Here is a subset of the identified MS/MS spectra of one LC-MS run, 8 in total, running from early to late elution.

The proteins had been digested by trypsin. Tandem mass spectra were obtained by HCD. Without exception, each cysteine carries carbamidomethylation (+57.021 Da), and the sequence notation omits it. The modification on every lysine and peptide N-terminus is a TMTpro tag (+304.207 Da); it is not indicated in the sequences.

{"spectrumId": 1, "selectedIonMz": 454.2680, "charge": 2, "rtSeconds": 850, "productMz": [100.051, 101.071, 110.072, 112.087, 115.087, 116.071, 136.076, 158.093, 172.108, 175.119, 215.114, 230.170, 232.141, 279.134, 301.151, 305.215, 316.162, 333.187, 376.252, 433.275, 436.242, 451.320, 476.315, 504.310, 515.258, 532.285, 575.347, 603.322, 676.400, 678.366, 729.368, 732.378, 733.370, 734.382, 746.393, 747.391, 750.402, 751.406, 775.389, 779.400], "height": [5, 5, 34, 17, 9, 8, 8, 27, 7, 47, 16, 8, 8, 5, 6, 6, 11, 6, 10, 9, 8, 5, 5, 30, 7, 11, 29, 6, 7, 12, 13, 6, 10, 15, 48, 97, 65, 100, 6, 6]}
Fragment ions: 175.12 y1, 232.14 y2, 333.19 y3, 532.29 y6, 376.25 b1, 433.28 b2, 504.31 b3, 575.35 b4, 676.40 b5, 158.09 y1-NH3, 215.11 y2-NH3, 316.16 y3-NH3, 515.26 y6-NH3, 476.32 a3, 301.15 int. GAAT, 112.09 imm. R-NH3, 305.22 intact tag
Interpretation: AGAATGR
Certainty: very strong, 98%

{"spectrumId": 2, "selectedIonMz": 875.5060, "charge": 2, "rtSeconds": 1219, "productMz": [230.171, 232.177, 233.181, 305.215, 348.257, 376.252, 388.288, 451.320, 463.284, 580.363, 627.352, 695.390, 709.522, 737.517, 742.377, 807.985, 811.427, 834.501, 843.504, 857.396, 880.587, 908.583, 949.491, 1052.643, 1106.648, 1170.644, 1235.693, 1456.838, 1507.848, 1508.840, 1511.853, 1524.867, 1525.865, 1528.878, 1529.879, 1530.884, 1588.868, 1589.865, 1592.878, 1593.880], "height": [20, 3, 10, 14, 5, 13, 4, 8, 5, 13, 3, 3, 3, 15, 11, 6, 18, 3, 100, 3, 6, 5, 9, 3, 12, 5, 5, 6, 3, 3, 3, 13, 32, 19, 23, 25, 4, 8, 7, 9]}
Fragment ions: 451.32 y1, 580.36 y2, 695.39 y3, 737.52 b1, 908.58 b3, 1170.64 b5, 949.49 y6-CH4SO, 1106.65 b5-CH4SO, 1235.69 b6-CH4SO, 709.52 a1, 880.59 a3, 843.50 precursor-CH4SO^2, 305.22 intact tag
Interpretation: KGNM[Oxidation]DEK
Certainty: strong, 90%

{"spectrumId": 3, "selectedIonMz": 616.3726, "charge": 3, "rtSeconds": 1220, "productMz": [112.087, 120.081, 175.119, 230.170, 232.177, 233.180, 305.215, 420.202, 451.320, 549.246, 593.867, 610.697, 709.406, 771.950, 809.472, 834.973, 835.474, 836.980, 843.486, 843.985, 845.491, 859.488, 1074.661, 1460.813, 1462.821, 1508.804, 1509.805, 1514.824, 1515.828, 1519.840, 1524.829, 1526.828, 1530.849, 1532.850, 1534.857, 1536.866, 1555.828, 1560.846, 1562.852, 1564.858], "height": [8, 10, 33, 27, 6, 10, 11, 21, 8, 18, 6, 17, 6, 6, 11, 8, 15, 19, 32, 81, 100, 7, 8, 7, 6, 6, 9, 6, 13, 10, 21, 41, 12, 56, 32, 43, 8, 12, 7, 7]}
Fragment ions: 175.12 y1, 420.20 y3, 549.25 y4, 610.70 precursor-NH3^3, 112.09 imm. R-NH3, 305.22 intact tag
Interpretation: KKEEMNR
Certainty: strong, 90%

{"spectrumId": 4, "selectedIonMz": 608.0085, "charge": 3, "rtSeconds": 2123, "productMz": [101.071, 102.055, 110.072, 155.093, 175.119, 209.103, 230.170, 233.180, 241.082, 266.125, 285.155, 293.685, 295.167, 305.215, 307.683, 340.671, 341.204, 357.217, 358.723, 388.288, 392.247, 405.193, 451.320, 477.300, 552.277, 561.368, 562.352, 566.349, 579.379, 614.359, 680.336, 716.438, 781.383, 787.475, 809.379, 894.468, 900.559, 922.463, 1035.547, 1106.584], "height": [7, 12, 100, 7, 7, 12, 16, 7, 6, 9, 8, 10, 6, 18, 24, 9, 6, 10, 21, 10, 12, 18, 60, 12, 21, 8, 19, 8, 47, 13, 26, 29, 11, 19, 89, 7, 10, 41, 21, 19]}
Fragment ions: 451.32 y1, 579.38 y2, 716.44 y3, 358.72 y3^2, 787.48 y4, 900.56 y5, 392.25 b1, 552.28 b2, 680.34 b3, 809.38 b4, 922.46 b5, 1035.55 b6, 1106.58 b7, 561.37 y2-H2O, 562.35 y2-NH3, 781.38 a4, 894.47 a5, 209.10 int. AH, 266.13 int. HQ, 101.07 imm. Q, 102.06 imm. E, 110.07 imm. H, 305.22 intact tag
Interpretation: SCQEILAHQK
Certainty: very strong, 99%

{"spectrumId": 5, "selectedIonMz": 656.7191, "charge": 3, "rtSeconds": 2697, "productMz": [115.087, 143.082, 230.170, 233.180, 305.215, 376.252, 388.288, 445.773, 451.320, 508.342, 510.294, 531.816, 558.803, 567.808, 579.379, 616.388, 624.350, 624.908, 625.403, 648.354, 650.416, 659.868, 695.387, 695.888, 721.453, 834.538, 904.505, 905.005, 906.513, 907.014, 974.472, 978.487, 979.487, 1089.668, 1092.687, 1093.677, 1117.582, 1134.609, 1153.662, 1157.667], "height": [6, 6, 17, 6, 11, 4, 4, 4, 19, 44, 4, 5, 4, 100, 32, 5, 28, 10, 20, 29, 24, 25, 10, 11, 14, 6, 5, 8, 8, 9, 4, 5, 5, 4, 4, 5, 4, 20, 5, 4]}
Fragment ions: 451.32 y1, 508.34 y2, 579.38 y3, 650.42 y4, 721.45 y5, 834.54 y6, 510.29 b6^2, 1134.61 b7, 567.81 b7^2, 624.35 b8^2, 659.87 b9^2, 695.39 b10^2, 1117.58 b7-NH3, 558.80 b7-H2O^2, 115.09 int. AA-CO, 143.08 int. AA, 305.22 intact tag, 695.89 b10^2 isotope
Interpretation: RQETVTDLAAAGK
Certainty: very strong, 99%

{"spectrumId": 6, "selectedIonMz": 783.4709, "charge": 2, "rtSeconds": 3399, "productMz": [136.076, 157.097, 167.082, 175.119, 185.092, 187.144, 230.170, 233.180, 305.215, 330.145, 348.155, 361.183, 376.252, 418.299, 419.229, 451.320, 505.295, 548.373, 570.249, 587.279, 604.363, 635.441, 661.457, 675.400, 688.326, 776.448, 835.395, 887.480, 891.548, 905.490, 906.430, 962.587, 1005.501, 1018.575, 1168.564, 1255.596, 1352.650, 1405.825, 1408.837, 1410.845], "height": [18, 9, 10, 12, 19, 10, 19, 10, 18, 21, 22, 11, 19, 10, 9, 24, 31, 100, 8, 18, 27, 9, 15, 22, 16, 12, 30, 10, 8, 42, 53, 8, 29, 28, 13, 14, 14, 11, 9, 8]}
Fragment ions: 451.32 y1, 548.37 y2, 661.46 y3, 891.55 y5, 962.59 y6, 376.25 b1, 505.30 b2, 604.36 b3, 675.40 b4, 776.45 b5, 905.49 b6, 1018.58 b7, 887.48 b6-H2O, 305.22 intact tag
Interpretation: AEVATELPK
Certainty: very strong, 99%

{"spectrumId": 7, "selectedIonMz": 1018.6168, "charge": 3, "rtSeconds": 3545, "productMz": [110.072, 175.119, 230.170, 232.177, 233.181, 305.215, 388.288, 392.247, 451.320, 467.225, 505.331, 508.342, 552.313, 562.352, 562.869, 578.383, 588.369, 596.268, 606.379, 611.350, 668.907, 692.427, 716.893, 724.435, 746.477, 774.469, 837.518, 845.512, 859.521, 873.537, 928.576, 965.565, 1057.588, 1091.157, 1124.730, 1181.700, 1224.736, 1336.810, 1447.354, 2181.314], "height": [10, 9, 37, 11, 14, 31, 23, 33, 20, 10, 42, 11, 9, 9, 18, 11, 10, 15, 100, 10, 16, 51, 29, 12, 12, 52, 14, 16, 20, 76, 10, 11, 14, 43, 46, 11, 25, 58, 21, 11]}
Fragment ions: 451.32 y1, 508.34 y2, 692.43 y4, 1124.73 y5, 562.87 y5^2, 1336.81 y7, 668.91 y7^2, 928.58 y9^2, 2181.31 y12, 1091.16 y12^2, 1224.74 y15^2, 392.25 b1, 505.33 b2, 606.38 b3, 774.47 b5, 873.54 b6, 859.52 b11^2, 965.57 b13^2, 588.37 b3-H2O, 578.38 a3, 746.48 a5, 305.22 intact tag
Interpretation: SLTPAVPVESKPDKPSGK
Certainty: very strong, 99%

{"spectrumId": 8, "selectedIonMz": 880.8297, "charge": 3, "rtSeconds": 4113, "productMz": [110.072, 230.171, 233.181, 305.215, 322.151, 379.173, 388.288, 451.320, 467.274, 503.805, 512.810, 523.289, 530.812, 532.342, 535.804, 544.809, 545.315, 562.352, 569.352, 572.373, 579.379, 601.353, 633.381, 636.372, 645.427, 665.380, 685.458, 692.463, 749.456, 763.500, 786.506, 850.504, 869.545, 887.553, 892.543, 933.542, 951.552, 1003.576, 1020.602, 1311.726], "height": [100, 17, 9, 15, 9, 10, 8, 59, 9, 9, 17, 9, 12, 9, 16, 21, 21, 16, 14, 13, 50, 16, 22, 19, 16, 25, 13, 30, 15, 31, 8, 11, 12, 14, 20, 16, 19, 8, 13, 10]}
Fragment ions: 451.32 y1, 579.38 y2, 692.46 y3, 763.50 y4, 892.54 y5, 1020.60 y6, 1311.73 y8, 523.29 b2, 636.37 b3, 749.46 b4, 850.50 b5, 951.55 b6, 544.81 b7^2, 601.35 b8^2, 665.38 b9^2, 562.35 y2-NH3, 1003.58 y6-NH3, 572.37 b3-CH4SO, 685.46 b4-CH4SO, 786.51 b5-CH4SO, 887.55 b6-CH4SO, 933.54 b6-H2O, 535.80 b7-H2O^2, 110.07 imm. H, 305.22 intact tag, 545.32 b7^2 isotope
Interpretation: M[Oxidation]AIITTHLQYQQEAIQK
Certainty: very strong, 99%